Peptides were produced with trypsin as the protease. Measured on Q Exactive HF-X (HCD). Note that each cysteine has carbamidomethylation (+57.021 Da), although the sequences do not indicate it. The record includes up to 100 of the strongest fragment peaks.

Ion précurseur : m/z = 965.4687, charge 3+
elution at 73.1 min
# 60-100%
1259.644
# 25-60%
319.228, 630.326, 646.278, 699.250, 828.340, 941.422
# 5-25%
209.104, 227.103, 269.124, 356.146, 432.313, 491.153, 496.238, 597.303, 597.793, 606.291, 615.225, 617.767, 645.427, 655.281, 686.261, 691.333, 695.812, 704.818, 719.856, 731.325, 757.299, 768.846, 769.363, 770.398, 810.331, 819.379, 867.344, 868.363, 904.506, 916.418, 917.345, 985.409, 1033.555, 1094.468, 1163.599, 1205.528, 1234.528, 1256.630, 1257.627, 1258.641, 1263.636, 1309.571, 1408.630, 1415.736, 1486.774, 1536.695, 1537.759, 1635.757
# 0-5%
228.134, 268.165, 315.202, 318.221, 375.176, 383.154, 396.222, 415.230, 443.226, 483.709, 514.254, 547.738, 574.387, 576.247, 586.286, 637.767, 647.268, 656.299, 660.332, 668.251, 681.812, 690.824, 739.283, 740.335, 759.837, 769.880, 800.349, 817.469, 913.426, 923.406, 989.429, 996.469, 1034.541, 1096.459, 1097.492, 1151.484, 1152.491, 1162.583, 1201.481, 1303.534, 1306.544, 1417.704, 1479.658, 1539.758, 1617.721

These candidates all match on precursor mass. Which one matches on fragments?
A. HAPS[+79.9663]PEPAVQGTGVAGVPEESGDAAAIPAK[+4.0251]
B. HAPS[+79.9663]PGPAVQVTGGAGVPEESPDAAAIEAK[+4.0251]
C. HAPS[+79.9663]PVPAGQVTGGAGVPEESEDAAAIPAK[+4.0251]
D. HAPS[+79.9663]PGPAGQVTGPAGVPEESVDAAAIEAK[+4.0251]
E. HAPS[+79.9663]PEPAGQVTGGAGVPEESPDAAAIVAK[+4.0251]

Choice A (HAPS[+79.9663]PEPAVQGTGVAGVPEESGDAAAIPAK[+4.0251]).

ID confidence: 99%
What each peak is: 209.104 b2, 227.103 int PE, 228.134 int VQ, 268.165 int PAV, 319.228 y3, 356.146 int PEE, 375.176 b4-H3PO4, 396.222 int PAVQ, 432.313 y4, 483.709 b9 2+, 491.153 int PS[+79.9663]PE, 547.738 b10 2+, 574.387 y6, 576.247 b11 2+, 606.291 b13-H3PO4 2+, 615.225 int PEESGD, 617.767 b12-H2O 2+, 630.326 y13 2+, 645.427 y7, 646.278 b13-H2O 2+, 655.281 b13 2+, 695.812 b14-H2O 2+, 699.250 b6, 704.818 b14 2+, 719.856 b16-H3PO4 2+, 731.325 b15-H2O 2+, 740.335 b15 2+, 759.837 b16-H2O 2+, 768.846 b16 2+, 769.363 b8-H3PO4, 817.469 y9, 867.344 b8, 904.506 y10, 1033.555 y11, 1094.468 b10, 1151.484 b11, 1152.491 b24-NH3 2+, 1162.583 y12, 1234.528 b12-H2O, 1259.644 y13, 1309.571 b13, 1408.630 b14, 1415.736 y15, 1479.658 b15, 1486.774 y16, 1536.695 b16, 1635.757 b17